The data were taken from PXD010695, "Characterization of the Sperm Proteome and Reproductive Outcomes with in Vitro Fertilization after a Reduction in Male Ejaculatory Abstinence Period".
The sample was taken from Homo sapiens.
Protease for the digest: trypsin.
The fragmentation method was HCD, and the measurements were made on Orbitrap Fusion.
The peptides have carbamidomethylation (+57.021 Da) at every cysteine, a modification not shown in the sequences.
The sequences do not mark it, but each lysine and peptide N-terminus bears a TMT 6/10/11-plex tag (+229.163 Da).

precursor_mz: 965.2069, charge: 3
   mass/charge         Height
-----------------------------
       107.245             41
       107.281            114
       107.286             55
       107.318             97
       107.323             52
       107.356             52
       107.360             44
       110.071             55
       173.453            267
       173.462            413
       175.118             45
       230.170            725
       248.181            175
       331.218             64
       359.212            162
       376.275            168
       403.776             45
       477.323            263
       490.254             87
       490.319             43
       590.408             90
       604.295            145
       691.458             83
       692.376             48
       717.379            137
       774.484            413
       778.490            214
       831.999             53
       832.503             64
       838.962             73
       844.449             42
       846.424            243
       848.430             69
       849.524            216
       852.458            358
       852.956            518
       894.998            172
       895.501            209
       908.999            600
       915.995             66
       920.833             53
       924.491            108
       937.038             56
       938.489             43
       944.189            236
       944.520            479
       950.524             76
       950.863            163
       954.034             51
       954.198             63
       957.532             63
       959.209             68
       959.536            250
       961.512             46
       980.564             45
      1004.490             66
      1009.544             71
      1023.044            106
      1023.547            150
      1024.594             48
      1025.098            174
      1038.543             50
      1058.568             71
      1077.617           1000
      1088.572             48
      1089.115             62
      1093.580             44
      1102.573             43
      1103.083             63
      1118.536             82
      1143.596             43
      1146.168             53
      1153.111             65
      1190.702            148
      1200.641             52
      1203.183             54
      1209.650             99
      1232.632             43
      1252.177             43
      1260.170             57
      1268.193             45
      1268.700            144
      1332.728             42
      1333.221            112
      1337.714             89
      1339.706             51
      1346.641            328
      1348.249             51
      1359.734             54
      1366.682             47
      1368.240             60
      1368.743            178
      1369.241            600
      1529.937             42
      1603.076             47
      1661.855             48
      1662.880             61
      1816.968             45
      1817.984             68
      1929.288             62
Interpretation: EMNLEGTNLDKLPMASTITK
Estimated confidence: 0.99
Monoisotopic mass: 2892.5909 Da
Explained intensity: 55%
Bond coverage: 18 of 19
From protein: Dynein regulatory complex protein 9 (IQCG, Q9H095)
Protein's organism: Homo sapiens
Fragment assignments: 376.275 y1 | 477.323 y2 | 590.408 y3 | 691.458 y4 | 778.490 y5 | 849.524 y6 | 980.564 y7 | 1077.617 y8 | 1190.702 y9 | 774.484 y10++ | 831.999 y11++ | 1024.594 y15++ | 1089.115 y16++ | 1268.193 y19++ | 359.212 b1 | 490.254 b2 | 604.295 b3 | 717.379 b4 | 846.424 b5 | 1004.490 b7 | 1118.536 b8 | 1346.641 b10 | 852.458 b11++ | 1816.968 b12 | 908.999 b12++ | 957.532 b13++ | 1023.044 b14++ | 1058.568 b15++ | 832.503 y6-NH3 | 1529.937 y10-H2O | 937.038 y13-NH3++ | 1143.596 b17-H2O++ | 1200.641 b18-NH3++ | 331.218 a1 | 959.209 precursor-H2O+++ | 959.536 precursor-NH3+++ | 230.170 cleaved tag | 852.956 b11++ isotope | 1023.547 b14++ isotope | 1817.984 b12 isotope